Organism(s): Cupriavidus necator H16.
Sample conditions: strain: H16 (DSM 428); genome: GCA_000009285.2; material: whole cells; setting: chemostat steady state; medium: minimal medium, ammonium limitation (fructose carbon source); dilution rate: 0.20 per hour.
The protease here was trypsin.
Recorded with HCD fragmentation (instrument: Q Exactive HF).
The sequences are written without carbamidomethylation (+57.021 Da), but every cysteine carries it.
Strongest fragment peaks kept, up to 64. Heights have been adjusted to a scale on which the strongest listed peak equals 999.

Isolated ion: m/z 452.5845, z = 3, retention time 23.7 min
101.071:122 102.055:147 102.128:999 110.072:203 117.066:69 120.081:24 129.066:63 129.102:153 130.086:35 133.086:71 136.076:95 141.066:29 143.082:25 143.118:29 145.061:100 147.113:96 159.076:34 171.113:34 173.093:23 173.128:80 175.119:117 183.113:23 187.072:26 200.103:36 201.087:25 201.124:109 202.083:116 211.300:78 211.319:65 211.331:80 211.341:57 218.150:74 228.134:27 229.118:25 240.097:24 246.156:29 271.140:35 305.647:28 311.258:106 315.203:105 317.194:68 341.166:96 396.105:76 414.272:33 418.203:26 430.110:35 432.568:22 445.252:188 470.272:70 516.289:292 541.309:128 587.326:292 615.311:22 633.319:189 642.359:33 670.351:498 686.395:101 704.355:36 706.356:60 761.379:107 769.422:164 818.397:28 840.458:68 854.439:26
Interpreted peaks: 175.119 is y1, 246.156 is y2, 317.194 is y3, 445.252 is y4, 516.289 is y5, 587.326 is y6, 686.395 is y7, 470.272 is b4, 541.309 is b5, 670.351 is b6, 769.422 is b7, 840.458 is b8, 642.359 is a6, 271.140 is int(AAQ), 101.071 is immonium Q, 102.055 is immonium E
Candidate: RAIEAEVAAQAAR (confident, 99%)
PTMs: none
Monoisotopic mass: 1354.7317 Da
Precursor mass error: -0.0 ppm
Explained intensity: 38%
Bond coverage: 9 of 12
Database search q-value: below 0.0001
Protein match: FadR family transcriptional regulator (H16_A1563, Q0KBC6)
Residues: 103-115
Neutral mass: 1354.732 Da
Order not shown by the fragments: R1-E4